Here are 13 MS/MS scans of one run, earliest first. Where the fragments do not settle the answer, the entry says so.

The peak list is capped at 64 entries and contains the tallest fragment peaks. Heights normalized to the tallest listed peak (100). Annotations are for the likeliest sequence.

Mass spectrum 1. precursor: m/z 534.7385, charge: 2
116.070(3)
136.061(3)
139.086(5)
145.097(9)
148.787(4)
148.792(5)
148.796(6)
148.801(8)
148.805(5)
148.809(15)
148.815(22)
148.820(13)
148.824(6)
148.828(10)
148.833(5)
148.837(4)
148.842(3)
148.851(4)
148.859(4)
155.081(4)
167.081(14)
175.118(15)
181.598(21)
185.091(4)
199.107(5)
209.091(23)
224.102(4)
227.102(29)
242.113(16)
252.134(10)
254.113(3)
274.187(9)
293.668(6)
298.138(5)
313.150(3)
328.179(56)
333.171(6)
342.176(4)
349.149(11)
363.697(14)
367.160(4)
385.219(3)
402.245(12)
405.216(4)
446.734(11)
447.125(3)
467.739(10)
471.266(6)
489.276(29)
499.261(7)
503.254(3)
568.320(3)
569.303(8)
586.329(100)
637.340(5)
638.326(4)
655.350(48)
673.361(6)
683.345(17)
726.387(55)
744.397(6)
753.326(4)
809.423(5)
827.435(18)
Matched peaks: 175.118 [y1 +R], 274.187 [y2 +V], 402.245 [y3 +Q], 489.276 [y4 +S], 586.329 [y5 +P], 293.668 [y5(2+)], 753.326 [y6 +S[Phospho]], 385.219 [y3-17], 471.266 [y4-18], 568.320 [y5-18], 569.303 [y5-17], 655.350 [y6-98], 328.179 [y6-98(2+)], 726.387 [y7-98], 363.697 [y7-98(2+)], 827.435 [y8-98], 227.102 [b2-18], 298.138 [b3-18], 116.070 [a1], 167.081 [int PS-18], 185.091 [int PS], 313.150 [int PSQ]
Leading candidate: [Acetyl]-TTAS[Phospho]PSQVR (confidence 0.99)

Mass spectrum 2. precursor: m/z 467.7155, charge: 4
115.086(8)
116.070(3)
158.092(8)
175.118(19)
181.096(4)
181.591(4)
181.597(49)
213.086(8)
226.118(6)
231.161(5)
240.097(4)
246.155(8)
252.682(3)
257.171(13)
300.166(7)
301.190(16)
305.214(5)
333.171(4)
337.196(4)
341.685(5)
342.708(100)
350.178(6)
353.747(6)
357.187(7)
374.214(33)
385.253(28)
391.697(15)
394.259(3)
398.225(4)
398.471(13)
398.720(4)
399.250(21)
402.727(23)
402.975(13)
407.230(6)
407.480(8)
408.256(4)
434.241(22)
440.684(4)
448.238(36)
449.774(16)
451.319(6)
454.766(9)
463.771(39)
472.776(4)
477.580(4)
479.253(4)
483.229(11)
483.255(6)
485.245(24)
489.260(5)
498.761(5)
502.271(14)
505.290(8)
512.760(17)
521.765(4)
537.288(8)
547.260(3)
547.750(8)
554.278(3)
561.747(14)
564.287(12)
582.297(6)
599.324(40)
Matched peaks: 175.118 [y1 +R], 246.155 [y2 +A], 374.214 [y3 +Q], 502.271 [y4 +Q], 599.324 [y5 +P], 300.166 [y5(2+)], 231.161 [b1(2+) +[TMTpro]-R], 350.178 [b3(2+) +AS[Phospho]], 440.684 [b4(2+) +T[Phospho]], 561.747 [b6(2+) +IE], 158.092 [y1-17], 357.187 [y3-17], 485.245 [y4-17], 582.297 [y5-17], 301.190 [b3-98(2+)], 391.697 [b4-98(2+)], 448.238 [b5-98(2+)], 512.760 [b6-98(2+)], 305.214 [tag ion]
Leading candidate: [TMTpro]-RAS[Phospho]T[Phospho]IEM[Oxidation]PQQAR (confidence 0.99)

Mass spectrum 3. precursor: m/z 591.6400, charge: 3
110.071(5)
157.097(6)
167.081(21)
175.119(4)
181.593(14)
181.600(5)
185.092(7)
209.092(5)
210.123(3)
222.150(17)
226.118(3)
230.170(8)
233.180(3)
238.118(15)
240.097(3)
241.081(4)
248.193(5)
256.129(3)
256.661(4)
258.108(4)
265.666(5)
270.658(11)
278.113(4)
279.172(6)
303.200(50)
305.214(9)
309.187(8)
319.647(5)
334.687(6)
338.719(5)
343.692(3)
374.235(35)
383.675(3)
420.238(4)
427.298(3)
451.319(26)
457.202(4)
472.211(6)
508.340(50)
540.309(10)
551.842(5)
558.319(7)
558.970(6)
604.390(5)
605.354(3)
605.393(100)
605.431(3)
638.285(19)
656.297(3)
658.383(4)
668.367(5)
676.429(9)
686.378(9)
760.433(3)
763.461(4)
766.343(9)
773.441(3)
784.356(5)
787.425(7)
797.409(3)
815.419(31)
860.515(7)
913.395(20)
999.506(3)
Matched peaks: 451.319 [y1 +K[TMTpro]], 508.340 [y2 +G], 605.393 [y3 +P], 303.200 [y3(2+)], 676.429 [y4 +A], 338.719 [y4(2+)], 763.461 [y5 +S], 860.515 [y6 +P], 472.211 [b1 +[TMTpro]-S[Phospho]], 656.297 [b3 +PS], 784.356 [b4 +Q], 913.395 [b5 +E], 558.319 [b3-98], 638.285 [b3-18], 686.378 [b4-98], 766.343 [b4-18], 815.419 [b5-98], 999.506 [b7-98], 157.097 [int PS-28], 167.081 [int PS-18], 185.092 [int PS], 226.118 [int APG], 238.118 [int PSA-18], 240.097 [int QE-18], 256.129 [int PSA], 258.108 [int QE], 305.214 [tag ion]
Leading candidate: [TMTpro]-S[Phospho]PSQEPSAPGK[TMTpro] (confidence 0.99)

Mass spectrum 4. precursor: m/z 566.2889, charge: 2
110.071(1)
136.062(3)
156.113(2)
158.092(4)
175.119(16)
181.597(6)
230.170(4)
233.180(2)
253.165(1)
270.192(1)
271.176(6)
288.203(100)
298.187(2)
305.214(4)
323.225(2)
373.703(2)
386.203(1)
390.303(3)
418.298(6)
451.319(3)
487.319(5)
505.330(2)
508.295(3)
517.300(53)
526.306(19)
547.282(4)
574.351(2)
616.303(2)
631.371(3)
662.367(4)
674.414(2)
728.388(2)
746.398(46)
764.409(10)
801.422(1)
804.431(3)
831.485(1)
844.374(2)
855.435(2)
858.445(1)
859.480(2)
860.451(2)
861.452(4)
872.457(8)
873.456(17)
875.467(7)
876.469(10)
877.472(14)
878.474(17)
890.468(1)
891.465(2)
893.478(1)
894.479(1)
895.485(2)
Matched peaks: 175.119 [y1 +R], 288.203 [y2 +L], 547.282 [y5 +SGD], 418.298 [b1 +[TMTpro]-L], 844.374 [b5], 158.092 [y1-17], 270.192 [y2-18], 271.176 [y2-17], 386.203 [y3-17], 616.303 [y6-98], 487.319 [b2-98], 574.351 [b3-98], 631.371 [b4-98], 746.398 [b5-98], 859.480 [b6-98], 390.303 [a1], 517.300 [precursor-98(2+)], 305.214 [tag ion]
Leading candidate: [TMTpro]-LS[Phospho]SGDLR (confidence 0.70); else [TMTpro]-LSS[Phospho]GDLR (confidence 0.30)
The peaks do not settle the modification site.

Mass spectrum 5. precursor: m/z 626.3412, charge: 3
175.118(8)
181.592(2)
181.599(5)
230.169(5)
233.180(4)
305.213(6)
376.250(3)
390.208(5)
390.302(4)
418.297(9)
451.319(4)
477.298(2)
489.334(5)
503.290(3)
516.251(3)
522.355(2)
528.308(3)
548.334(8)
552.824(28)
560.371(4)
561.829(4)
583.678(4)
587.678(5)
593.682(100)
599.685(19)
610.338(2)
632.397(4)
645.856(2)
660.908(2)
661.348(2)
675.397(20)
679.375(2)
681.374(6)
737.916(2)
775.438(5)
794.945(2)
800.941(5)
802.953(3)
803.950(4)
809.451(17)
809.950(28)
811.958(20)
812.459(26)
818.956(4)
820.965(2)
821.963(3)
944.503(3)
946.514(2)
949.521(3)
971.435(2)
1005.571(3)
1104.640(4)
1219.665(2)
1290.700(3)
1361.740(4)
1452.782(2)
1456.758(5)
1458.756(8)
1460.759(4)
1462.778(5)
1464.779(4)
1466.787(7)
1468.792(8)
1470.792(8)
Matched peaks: 175.118 [y1 +R], 390.208 [y3 +SQ], 418.297 [b1 +[TMTpro]-L], 489.334 [b2 +A], 560.371 [b3 +A], 675.397 [b4 +D], 632.397 [b7(2+) +VGK[TMTpro]], 660.908 [b8(2+) +G], 516.251 [y5-98], 1005.571 [y7-98], 503.290 [y7-98(2+)], 1104.640 [y8-98], 552.824 [y8-98(2+)], 1219.665 [y9-98], 610.338 [y9-98(2+)], 1290.700 [y10-98], 645.856 [y10-98(2+)], 1361.740 [y11-98], 681.374 [y11-98(2+)], 1470.792 [b9-17], 390.302 [a1], 593.682 [precursor-98(3+)], 305.213 [tag ion]
Leading candidate: [TMTpro]-LAADVGK[TMTpro]GS[Phospho]SQR (confidence 0.95)

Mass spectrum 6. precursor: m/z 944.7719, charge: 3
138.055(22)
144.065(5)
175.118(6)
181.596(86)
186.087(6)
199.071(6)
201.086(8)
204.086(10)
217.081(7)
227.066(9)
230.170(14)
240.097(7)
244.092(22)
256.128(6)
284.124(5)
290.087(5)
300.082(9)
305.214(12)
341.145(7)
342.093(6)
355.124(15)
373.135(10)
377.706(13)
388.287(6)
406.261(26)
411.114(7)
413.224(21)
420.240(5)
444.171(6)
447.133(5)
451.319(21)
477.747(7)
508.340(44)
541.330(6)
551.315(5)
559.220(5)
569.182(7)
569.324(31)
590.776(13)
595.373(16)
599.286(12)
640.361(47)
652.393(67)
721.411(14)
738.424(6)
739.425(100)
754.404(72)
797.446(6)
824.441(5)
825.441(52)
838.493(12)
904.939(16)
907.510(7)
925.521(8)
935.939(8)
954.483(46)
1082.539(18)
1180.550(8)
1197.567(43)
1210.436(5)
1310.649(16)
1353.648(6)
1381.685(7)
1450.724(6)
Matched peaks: 451.319 [y1 +K[TMTpro]], 508.340 [y2 +G], 595.373 [y3 +S], 652.393 [y4 +G], 739.425 [y5 +S], 838.493 [y6 +V], 925.521 [y7 +S], 406.261 [b1 +[TMTpro]-T], 569.324 [b2 +Y], 640.361 [b3 +A], 754.404 [b4 +N], 825.441 [b5 +A], 954.483 [b6 +E], 1082.539 [b7 +Q], 1197.567 [b8 +D], 1310.649 [b9 +L], 1381.685 [b10 +A], 721.411 [y5-18], 907.510 [y7-18], 1353.648 [y11-98], 551.315 [b2-18], 1180.550 [b8-17], 541.330 [a2], 797.446 [a5], 186.087 [int AN], 201.086 [int AE], 244.092 [int QD], 355.124 [int EQD-18], 373.135 [int EQD], 444.171 [int AEQD], 447.133 [int EDDS], 305.214 [tag ion]
Leading candidate: [TMTpro]-TYANAEQDLAS[Phospho]EDDSVSGSGK[TMTpro] (confidence 0.55); else [TMTpro]-TYANAEQDLASEDDS[Phospho]VSGSGK[TMTpro] (confidence 0.40)
The peaks do not settle the modification site.

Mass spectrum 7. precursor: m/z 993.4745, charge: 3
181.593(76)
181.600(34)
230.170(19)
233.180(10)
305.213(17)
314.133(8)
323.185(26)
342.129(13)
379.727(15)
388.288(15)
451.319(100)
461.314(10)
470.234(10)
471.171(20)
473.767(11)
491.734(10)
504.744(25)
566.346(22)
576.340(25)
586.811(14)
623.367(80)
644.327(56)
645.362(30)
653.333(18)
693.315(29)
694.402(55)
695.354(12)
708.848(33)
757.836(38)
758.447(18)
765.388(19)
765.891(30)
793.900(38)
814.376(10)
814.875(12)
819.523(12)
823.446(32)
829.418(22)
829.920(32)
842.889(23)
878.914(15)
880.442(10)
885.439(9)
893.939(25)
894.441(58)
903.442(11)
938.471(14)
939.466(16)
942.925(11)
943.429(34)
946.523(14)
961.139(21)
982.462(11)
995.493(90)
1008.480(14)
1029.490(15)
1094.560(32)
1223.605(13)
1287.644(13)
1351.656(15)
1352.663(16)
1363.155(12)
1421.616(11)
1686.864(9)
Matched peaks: 451.319 [y1 +K[TMTpro]], 566.346 [y2 +D], 623.367 [y3 +G], 694.402 [y4 +A], 823.446 [y5 +E], 938.471 [y6 +D], 995.493 [y7 +G], 1094.560 [y8 +V], 1223.605 [y9 +E], 1351.656 [y11 +GA], 461.314 [b1 +[TMTpro]-R], 576.340 [b2 +D], 693.315 [b9(2+)], 757.836 [b10(2+) +E], 814.376 [b11(2+) +L], 842.889 [b12(2+) +G], 942.925 [b14(2+) +AE], 645.362 [b3-98], 323.185 [b3-98(2+)], 758.447 [b4-98], 379.727 [b4-98(2+)], 939.466 [b5-18], 470.234 [b5-18(2+)], 946.523 [b6-98], 473.767 [b6-98(2+)], 586.811 [b8-98(2+)], 1287.644 [b9-98], 644.327 [b9-98(2+)], 708.848 [b10-98(2+)], 765.388 [b11-98(2+)], 793.900 [b12-98(2+)], 829.418 [b13-98(2+)], 893.939 [b14-98(2+)], 1029.490 [b17-98(2+)], 314.133 [int SPE], 342.129 [int PED], 471.171 [int PEDE], 305.213 [tag ion], 765.891 [b11-98(2+) iso1], 814.875 [b11(2+) iso1], 829.920 [b13-98(2+) iso1], 1352.663 [y11 iso1]
Leading candidate: [TMTpro]-RDS[Phospho]LTSPEDELGAEVGDEAGDK[TMTpro] (confidence 0.98)

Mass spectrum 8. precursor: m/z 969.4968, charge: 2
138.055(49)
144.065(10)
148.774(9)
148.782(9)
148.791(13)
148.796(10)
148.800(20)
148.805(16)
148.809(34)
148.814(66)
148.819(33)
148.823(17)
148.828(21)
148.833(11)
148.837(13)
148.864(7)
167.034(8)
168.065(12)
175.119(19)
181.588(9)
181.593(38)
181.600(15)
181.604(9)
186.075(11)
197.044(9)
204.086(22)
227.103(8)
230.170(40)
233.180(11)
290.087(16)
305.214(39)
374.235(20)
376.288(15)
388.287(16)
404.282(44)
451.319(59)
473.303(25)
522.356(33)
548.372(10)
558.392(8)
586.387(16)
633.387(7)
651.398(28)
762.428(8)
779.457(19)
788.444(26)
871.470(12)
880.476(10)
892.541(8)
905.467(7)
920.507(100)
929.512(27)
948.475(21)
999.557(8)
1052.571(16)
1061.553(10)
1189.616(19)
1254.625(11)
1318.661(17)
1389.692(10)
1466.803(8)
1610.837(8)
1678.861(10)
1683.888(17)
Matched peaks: 451.319 [y1 +K[TMTpro]], 522.356 [y2 +A], 651.398 [y3 +E], 779.457 [y4 +Q], 892.541 [y5 +I], 1052.571 [y6 +C[Carbamidomethyl]], 1254.625 [y8 +SD], 404.282 [b1 +[TMTpro]-V], 633.387 [y3-18], 762.428 [y4-17], 473.303 [b2-98], 586.387 [b3-98], 788.444 [b5-98], 948.475 [b6-98], 1061.553 [b7-98], 1189.616 [b8-98], 1318.661 [b9-98], 1389.692 [b10-98], 376.288 [a1], 920.507 [precursor-98(2+)], 305.214 [tag ion]
Leading candidate: [TMTpro]-VS[Phospho]LSDC[Carbamidomethyl]IQEAK[TMTpro] (confidence 0.98)

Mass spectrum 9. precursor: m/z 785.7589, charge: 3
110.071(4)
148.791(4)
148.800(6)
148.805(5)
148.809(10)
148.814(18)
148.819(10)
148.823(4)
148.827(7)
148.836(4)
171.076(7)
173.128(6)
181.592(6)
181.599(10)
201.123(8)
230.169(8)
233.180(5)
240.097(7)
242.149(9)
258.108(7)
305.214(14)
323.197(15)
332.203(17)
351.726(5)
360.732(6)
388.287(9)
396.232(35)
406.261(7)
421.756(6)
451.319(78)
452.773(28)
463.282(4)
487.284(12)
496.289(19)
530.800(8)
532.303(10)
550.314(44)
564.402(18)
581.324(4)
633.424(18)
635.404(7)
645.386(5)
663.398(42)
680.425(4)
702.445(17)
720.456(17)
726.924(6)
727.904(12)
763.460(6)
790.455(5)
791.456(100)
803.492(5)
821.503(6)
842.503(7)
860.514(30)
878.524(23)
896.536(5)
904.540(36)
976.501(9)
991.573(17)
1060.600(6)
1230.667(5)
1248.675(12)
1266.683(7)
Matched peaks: 451.319 [y1 +K[TMTpro]], 564.402 [y2 +L], 976.501 [y6], 406.261 [b1 +[TMTpro]-T], 463.282 [b2 +G], 550.314 [b3 +S], 663.398 [b4 +L], 791.456 [b5 +Q], 904.540 [b6 +L], 991.573 [b7 +S], 1266.683 [b10 +STS], 633.424 [y3-98], 720.456 [y4-98], 360.732 [y4-98(2+)], 821.503 [y5-98], 878.524 [y6-98], 532.303 [b3-18], 645.386 [b4-18], 1060.600 [b8-18], 1248.675 [b10-18], 635.404 [a4], 763.460 [a5], 173.128 [int SL-28], 201.123 [int SL], 242.149 [int LQ], 305.214 [tag ion]
Leading candidate: [TMTpro]-TGSLQLSSTSIGTSS[Phospho]LK[TMTpro] (confidence 0.95); else [TMTpro]-TGSLQLSSTSIGTS[Phospho]SLK[TMTpro] (confidence 0.05)
The peaks do not settle the modification site.

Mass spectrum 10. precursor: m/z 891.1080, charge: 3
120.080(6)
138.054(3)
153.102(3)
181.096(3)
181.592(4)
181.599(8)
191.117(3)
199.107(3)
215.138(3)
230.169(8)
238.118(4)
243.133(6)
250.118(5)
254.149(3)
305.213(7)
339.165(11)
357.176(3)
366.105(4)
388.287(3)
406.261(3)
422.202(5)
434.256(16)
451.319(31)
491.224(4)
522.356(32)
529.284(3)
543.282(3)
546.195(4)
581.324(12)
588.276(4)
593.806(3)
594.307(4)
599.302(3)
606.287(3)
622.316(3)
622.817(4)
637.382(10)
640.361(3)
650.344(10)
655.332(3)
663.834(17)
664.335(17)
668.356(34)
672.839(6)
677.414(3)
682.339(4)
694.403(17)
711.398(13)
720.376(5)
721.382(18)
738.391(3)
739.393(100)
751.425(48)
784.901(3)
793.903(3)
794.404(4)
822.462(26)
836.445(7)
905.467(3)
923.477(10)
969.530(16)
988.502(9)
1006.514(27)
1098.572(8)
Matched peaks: 451.319 [y1 +K[TMTpro]], 522.356 [y2 +A], 637.382 [y3 +D], 694.403 [y4 +G], 751.425 [y5 +G], 822.462 [y6 +A], 969.530 [y7 +F], 1098.572 [y8 +E], 434.256 [b1 +[TMTpro]-E], 581.324 [b2 +F], 668.356 [b3 +S], 739.393 [b4 +A], 836.445 [b5 +P], 923.477 [b6 +S], 650.344 [b3-18], 721.382 [b4-18], 905.467 [b6-18], 1006.514 [b7-98], 406.261 [a1], 640.361 [a3], 711.398 [a4], 181.096 [int PT-18], 199.107 [int PT], 215.138 [int TL], 243.133 [int LE], 357.176 [int PTGT], 366.105 [int PST[Phospho]], 599.302 [int PTGTLE], 120.080 [immonium F], 305.213 [tag ion]
Leading candidate: [TMTpro]-EFSAPST[Phospho]PTGTLEFAGGDAK[TMTpro] (confidence 0.80); else [TMTpro]-EFSAPSTPTGT[Phospho]LEFAGGDAK[TMTpro] (confidence 0.10); else [TMTpro]-EFSAPSTPT[Phospho]GTLEFAGGDAK[TMTpro] (confidence 0.10)
The peaks do not settle the modification site.

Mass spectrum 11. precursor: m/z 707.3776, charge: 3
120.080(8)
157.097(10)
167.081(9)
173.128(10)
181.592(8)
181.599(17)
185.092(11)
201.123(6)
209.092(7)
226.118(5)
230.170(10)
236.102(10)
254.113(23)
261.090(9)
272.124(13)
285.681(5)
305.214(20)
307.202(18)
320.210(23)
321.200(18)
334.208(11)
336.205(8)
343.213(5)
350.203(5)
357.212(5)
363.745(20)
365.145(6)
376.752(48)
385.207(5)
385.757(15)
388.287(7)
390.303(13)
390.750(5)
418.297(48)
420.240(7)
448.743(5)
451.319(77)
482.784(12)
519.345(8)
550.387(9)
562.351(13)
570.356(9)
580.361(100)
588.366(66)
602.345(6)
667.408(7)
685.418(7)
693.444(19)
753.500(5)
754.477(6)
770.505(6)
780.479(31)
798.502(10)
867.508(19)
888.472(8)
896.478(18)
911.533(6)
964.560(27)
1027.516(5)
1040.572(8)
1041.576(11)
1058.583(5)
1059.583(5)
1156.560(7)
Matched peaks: 451.319 [y1 +K[TMTpro]], 580.361 [y2 +E], 693.444 [y3 +I], 780.479 [y4 +S], 867.508 [y5 +S], 964.560 [y6 +P], 482.784 [y6(2+)], 418.297 [b1 +[TMTpro]-I], 519.345 [b2 +T], 896.478 [b5 +S[Phospho]PL], 1027.516 [b6 +M], 1156.560 [b7 +E], 562.351 [y2-18], 588.366 [b3-98], 685.418 [b4-98], 798.502 [b5-98], 1058.583 [b7-98], 390.303 [a1], 157.097 [int PS-28], 167.081 [int PS-18], 173.128 [int SI-28], 185.092 [int PS], 201.123 [int SI], 254.113 [int PSS-18], 261.090 [int ME], 272.124 [int PSS], 385.207 [int PSSI], 305.214 [tag ion], 1059.583 [b7-98 iso1]
Leading candidate: [TMTpro]-ITS[Phospho]PLMEPSSIEK[TMTpro] (confidence 0.99)

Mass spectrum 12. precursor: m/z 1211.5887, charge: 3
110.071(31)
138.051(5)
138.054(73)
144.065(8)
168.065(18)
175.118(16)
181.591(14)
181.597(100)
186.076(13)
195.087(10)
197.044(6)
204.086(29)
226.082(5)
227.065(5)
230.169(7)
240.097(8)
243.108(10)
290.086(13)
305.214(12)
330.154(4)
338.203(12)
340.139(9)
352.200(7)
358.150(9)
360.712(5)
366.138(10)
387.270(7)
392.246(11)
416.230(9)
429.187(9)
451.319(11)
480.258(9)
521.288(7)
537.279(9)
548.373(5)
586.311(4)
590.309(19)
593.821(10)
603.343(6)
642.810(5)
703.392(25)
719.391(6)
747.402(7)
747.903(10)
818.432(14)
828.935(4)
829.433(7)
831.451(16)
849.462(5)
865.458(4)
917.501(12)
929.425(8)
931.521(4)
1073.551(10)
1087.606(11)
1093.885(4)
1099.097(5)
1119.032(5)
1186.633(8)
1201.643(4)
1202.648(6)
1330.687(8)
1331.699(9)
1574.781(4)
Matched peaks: 175.118 [y1 +R], 387.270 [y3 +VI], 603.343 [y5 +SE], 818.432 [y7 +SQ], 917.501 [y8 +V], 1087.606 [y10 +GI], 1201.643 [y11 +N], 1330.687 [y12 +E], 392.246 [b1 +[TMTpro]-S], 521.288 [b2 +E], 929.425 [b5 +S[Phospho]LQ], 586.311 [y5-17], 590.309 [b3-98], 703.392 [b4-98], 831.451 [b5-98], 1073.551 [b7-98], 1186.633 [b8-98], 747.402 [b11-98(2+)], 828.935 [b12-98(2+)], 358.150 [int HGY], 429.187 [int HGYA], 110.071 [immonium H], 305.214 [tag ion], 747.903 [b11-98(2+) iso1], 829.433 [b12-98(2+) iso1], 1202.648 [y11 iso1], 1331.699 [y12 iso1]
Leading candidate: [TMTpro]-SES[Phospho]LQQNLLHGYAFSQDENGIVSQSEVIR (confidence 0.98)

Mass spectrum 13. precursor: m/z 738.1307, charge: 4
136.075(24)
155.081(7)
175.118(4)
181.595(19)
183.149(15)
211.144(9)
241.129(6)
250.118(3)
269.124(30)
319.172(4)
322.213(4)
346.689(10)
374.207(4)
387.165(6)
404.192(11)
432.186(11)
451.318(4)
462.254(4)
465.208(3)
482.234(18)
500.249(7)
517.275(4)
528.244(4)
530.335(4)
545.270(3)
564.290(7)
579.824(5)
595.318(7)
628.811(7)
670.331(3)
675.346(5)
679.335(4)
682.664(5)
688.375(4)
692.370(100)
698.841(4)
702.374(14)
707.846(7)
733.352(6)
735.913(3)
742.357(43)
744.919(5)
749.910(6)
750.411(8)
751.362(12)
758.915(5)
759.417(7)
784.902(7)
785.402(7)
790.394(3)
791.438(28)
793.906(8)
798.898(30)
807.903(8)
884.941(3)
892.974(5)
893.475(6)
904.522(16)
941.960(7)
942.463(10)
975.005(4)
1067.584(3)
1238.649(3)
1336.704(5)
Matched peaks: 175.118 [y1 +R], 319.172 [y3 +SG], 482.234 [y4 +Y], 595.318 [y5 +I], 692.370 [y6 +P], 346.689 [y6(2+)], 791.438 [y7 +V], 904.522 [y8 +L], 1067.584 [y9 +Y], 1238.649 [y11 +GN], 564.290 [b7(2+)], 628.811 [b8(2+) +E], 679.335 [b9(2+) +T], 707.846 [b10(2+) +G], 751.362 [b11(2+) +S], 807.903 [b12(2+) +L], 884.941 [b14(2+) +PG], 941.960 [b15(2+) +N], 465.208 [y4-17], 675.346 [y6-17], 530.335 [b2-98], 322.213 [b3-98(2+)], 462.254 [b5-18(2+)], 579.824 [b8-98(2+)], 670.331 [b9-18(2+)], 698.841 [b10-18(2+)], 702.374 [b11-98(2+)], 742.357 [b11-18(2+)], 758.915 [b12-98(2+)], 798.898 [b12-18(2+)], 892.974 [b15-98(2+)], 155.081 [int PG], 183.149 [int LP-28], 211.144 [int LP], 269.124 [int PGN], 374.207 [int PIY], 432.186 [int PGNY], 545.270 [int PGNYL], 136.075 [immonium Y], 759.417 [b12-98(2+) iso1], 893.475 [b15-98(2+) iso1], 942.463 [b15(2+) iso1]
Leading candidate: [TMTpro]-RS[Phospho]LLSGEETGSLPGNYLVPIYSGR (confidence 0.80); else [TMTpro]-RSLLS[Phospho]GEETGSLPGNYLVPIYSGR (confidence 0.15)
The peaks do not settle the modification site.

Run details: Sampled organism(s): Mus musculus. Conditions of this sample: strain: Collaborative Cross strains (mixed in multiplex); material: heart; treatment: fasted 6 hours; extract: Fe-NTA phosphopeptide enrichment; multiplexed samples: male and female mice of 58 Collaborative Cross strains plus pooled reference. Protein cleavage by trypsin. Frag. method: HCD.